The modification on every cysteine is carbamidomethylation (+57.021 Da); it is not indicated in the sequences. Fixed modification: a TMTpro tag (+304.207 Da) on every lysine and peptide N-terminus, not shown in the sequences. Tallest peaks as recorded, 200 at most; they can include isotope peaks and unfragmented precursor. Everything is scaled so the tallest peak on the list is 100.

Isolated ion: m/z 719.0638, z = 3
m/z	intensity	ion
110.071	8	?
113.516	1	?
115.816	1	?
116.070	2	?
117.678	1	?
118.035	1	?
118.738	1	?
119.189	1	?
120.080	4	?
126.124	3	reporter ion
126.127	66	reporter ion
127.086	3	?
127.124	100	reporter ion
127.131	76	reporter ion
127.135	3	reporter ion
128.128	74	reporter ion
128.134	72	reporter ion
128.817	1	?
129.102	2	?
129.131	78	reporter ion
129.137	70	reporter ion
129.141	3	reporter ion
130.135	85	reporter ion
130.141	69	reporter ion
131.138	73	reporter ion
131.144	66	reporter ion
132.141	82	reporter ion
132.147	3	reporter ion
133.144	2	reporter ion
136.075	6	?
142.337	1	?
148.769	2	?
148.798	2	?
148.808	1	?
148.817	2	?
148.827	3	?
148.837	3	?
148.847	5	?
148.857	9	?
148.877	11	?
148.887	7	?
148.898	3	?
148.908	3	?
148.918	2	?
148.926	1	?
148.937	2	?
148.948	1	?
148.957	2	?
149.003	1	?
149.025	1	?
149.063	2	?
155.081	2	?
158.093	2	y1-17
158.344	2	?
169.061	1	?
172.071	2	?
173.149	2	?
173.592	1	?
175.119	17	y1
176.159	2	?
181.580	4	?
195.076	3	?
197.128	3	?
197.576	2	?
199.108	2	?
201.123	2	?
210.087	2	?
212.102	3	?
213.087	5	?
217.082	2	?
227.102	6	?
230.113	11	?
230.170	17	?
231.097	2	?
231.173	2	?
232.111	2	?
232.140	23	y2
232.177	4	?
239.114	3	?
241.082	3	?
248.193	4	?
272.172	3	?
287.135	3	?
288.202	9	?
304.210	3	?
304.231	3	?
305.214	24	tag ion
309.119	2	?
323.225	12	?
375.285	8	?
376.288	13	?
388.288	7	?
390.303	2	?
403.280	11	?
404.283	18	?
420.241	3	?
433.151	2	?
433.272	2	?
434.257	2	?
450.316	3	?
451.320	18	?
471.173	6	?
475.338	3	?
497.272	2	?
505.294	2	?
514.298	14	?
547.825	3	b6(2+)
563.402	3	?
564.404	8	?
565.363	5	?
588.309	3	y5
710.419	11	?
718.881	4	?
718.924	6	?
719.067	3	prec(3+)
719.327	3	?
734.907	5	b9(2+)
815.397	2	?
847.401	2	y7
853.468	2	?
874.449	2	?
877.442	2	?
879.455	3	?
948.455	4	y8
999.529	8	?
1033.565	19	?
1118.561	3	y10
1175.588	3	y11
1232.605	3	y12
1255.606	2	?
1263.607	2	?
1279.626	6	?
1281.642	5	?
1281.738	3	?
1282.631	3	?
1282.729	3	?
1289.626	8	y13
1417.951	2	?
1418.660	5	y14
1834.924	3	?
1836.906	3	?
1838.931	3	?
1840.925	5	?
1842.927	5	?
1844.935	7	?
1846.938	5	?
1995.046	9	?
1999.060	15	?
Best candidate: KEGGGGITCVLQDGR
Est. probability: 90%
Alternative assignments: -
PTMs: only the fixed ones
Explained intensity: 67%
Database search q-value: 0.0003
Protein match: Oxygen-dependent coproporphyrinogen-III oxidase, mitochondrial (Cpox, P36552)
Position in protein: 173-187
Organism: Mus musculus
Measured neutral mass: 2154.170 Da
Residues the ladder does not order: L11-D13

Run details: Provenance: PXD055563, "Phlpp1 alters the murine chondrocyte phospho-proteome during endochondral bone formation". Organism of origin: Mus musculus. Experimental condition: material: chondrocytes; extract: total protein (unenriched); fraction: 06. Enzymatic digestion was performed using trypsin. Data were collected on Orbitrap Fusion Lumos.